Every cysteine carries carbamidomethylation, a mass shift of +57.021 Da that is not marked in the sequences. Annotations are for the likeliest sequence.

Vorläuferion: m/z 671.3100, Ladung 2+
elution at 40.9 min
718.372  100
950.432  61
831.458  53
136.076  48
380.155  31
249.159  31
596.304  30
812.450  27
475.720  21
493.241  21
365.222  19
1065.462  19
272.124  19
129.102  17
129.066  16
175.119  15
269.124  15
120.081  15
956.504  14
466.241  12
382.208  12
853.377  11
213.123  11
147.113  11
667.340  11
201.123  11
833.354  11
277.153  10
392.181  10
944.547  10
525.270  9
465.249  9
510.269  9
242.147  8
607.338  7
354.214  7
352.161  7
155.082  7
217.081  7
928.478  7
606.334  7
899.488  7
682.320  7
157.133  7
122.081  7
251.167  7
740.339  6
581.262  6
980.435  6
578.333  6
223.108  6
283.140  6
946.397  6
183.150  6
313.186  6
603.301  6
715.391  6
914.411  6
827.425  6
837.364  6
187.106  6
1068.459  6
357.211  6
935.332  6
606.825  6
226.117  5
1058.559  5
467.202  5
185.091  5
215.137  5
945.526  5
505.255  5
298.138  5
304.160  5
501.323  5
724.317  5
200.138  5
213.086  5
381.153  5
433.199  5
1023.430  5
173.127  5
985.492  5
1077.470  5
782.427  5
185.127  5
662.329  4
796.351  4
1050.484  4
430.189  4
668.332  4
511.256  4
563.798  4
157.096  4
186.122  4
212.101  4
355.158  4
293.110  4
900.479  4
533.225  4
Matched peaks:
120.081 → imm. F
136.076 → imm. Y
175.119 → y_1
249.159 → a_2
269.124 → int PGN
277.153 → b_2
392.181 → b_3
466.241 → y_4
467.202 → y_9-NH3++
475.720 → y_9++
533.225 → y_10++
581.262 → y_5
682.320 → y_6
796.351 → y_7
853.377 → y_8
950.432 → y_9
1023.430 → b_9
1065.462 → y_10
Potential peptides:
  YLDPGNTDFSGR (0.99)
PTMs: none
Error: +4.3 ppm
Matched intensity: 28%
Bond coverage: 9 of 11
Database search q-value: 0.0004
Observed mass: 1340.605 Da
Probably mixed in: AGPGNIIPSSTGAAK [z=2] - b_2 129.066, y_1 147.113, b_3 226.117, b_4 283.140, b_6 510.269, y_8 718.372, y_9 831.458

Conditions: Enzymatic digestion was performed using trypsin. Fragmentation technique: HCD.